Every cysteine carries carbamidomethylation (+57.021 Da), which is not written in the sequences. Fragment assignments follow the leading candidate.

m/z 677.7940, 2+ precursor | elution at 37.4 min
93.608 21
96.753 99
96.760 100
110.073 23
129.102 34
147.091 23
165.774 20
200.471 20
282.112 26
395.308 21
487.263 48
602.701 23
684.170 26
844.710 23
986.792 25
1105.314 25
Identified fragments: {"imm H": 110.073, "b(3)-H2O": 282.112, "y(4)": 487.263}
Proposed sequence: SPDNMHADQSPR
Est. probability: 0.60
Neutral mass: 1353.573 Da

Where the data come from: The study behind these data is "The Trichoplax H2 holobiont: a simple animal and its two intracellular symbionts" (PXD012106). The sample material stems from Trichoplax sp. H2. Sample details: material: whole animals. The protease here was trypsin. The instrument was Q Exactive, and the fragmentation method was HCD.